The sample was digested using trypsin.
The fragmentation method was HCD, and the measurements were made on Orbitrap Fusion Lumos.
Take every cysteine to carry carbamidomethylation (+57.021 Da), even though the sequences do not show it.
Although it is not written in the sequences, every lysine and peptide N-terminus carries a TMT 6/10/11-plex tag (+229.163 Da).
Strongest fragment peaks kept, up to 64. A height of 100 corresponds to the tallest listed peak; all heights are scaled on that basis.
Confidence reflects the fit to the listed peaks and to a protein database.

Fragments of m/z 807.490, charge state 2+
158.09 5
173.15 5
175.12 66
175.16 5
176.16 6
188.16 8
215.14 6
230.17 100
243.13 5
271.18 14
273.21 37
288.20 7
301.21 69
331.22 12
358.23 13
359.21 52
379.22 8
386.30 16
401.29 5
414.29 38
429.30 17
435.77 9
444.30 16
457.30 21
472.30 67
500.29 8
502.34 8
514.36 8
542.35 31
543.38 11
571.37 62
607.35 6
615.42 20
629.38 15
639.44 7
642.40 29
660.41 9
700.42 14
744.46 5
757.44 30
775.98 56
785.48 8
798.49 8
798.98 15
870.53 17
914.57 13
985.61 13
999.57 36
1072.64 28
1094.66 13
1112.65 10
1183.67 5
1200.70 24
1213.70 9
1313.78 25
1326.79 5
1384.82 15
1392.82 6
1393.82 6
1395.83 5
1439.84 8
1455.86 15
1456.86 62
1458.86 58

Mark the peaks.
* 175.12 = y1
* 288.20 = y2
* 401.29 = y3
* 502.34 = y4
* 615.42 = y5
* 744.46 = y6
* 914.57 = y8
* 985.61 = y9
* 1072.64 = y10
* 1200.70 = y11
* 1313.78 = y12
* 301.21 = b1
* 414.29 = b2
* 542.35 = b3
* 629.38 = b4
* 700.42 = b5
* 757.44 = b6
* 870.53 = b7
* 999.57 = b8
* 1112.65 = b9
* 1213.70 = b10
* 1326.79 = b11
* 158.09 = y1-17
* 271.18 = y2-17
* 1183.67 = y11-17
* 273.21 = a1
* 386.30 = a2
* 514.36 = a3
* 798.49 = prec-18^2+
* 798.98 = prec-17^2+
* 215.14 = int IT
* 243.13 = int LE
* 230.17 = whole tag

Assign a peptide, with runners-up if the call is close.
ALQSAGLEITLIR, probability 99%